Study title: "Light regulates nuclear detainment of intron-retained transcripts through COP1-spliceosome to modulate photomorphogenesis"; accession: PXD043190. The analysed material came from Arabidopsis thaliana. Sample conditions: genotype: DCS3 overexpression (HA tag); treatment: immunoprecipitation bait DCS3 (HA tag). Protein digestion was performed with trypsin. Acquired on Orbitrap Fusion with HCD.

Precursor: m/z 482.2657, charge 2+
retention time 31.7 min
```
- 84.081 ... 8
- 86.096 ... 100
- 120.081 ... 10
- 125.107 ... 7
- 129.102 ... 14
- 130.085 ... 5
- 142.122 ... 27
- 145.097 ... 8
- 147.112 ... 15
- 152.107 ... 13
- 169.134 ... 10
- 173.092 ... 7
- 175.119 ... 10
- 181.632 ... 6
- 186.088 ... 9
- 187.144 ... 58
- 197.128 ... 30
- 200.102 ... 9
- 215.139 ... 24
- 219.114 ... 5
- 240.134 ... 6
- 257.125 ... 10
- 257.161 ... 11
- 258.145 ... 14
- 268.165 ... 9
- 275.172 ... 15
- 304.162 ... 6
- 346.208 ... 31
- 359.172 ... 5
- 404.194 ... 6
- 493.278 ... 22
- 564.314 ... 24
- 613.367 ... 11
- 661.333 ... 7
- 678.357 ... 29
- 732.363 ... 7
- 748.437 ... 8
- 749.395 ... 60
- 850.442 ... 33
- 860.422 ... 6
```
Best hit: LTANAFAQK
Match confidence: near certain, 99%
Other candidates: nothing close
Modified residues: none | Molecular formula: C43H70N12O13 | Calculated mass: 962.5185 Da | Explained intensity: 83% | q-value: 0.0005 | Neutral mass: 962.517 Da | Residues the ladder does not order: none
Assignments: 147.112: y1; 275.172: y2; 346.208: y3; 493.278: y4; 564.314: y5; 678.357: y6; 749.395: y7; 850.442: y8; 215.139: b2; 129.102: y1-H2O; 130.085: y1-NH3; 257.161: y2-H2O; 258.145: y2-NH3; 661.333: y6-NH3; 732.363: y7-NH3; 197.128: b2-H2O; 268.165: b3-H2O; 187.144: a2; 145.097: int TA-CO; 173.092: int TA; 186.088: int AN; 200.102: int AQ; 219.114: int AF; 257.125: int ANA; 404.194: int ANAF; 84.081: immonium K-NH3; 86.096: immonium L/I; 120.081: immonium F